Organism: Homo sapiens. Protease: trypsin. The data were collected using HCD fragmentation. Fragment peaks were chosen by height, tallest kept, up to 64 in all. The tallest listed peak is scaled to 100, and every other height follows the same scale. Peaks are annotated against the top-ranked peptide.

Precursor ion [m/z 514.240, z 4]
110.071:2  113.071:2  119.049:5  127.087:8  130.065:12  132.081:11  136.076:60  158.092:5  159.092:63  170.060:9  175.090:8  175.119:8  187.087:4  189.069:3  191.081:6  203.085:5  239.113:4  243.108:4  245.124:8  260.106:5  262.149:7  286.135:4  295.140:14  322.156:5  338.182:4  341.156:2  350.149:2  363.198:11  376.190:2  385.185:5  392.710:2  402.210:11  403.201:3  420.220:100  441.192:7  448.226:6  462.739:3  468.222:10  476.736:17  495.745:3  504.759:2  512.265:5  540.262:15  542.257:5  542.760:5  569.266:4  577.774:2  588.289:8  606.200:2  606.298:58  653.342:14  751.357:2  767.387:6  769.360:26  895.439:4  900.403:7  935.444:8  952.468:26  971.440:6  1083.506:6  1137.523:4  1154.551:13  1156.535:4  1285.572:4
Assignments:
- 420.220: y4
- 159.092: W immonium
- 136.076: Y immonium
- 606.298: y5
- 952.468: b9
- 769.360: y6
- 476.736: b9(2+)
- 540.262: b5
- 295.140: y5-17(2+)
- 653.342: b6
- 1154.551: b11
- 363.198: y3
- 402.210: y4-18
- 468.222: b9-17(2+)
- 935.444: b9-17
- 175.119: y1
- 588.289: y5-18
- 245.124: y2-17
- 175.090: a2
- 262.149: y2
- 900.403: y7
- 441.192: b4
- 971.440: y8
- 1083.506: b10
- 767.387: b7
- 448.226: b8(2+)
- 542.760: b10(2+)+i
- 385.185: y6(2+)
- 322.156: int(YW-28)
- 158.092: y1-17
- 512.265: a5
- 260.106: int(GMA)
- 203.085: b2
- 542.257: b10(2+)
- 243.108: int(NQ)
- 338.182: int(THV)
- 569.266: b11-17(2+)
- 1137.523: b11-17
- 239.113: int(TH)
- 895.439: b8
- 1285.572: b12
- 189.069: int(GM)
- 751.357: y6-18
- 350.149: int(YW)
- 577.774: b11(2+)
- 110.071: H immonium
Candidate sequences:
1. AMTHVINQGMAMYWGTSR (prob. 99%)
Chemical formula: C88H136N26O25S3 | Calculated monoisotopic mass: 2052.9332 Da | Share of listed intensity explained: 88% | Neutral mass: 2052.931 Da | Order taken from the database: A1-M2, T3-H4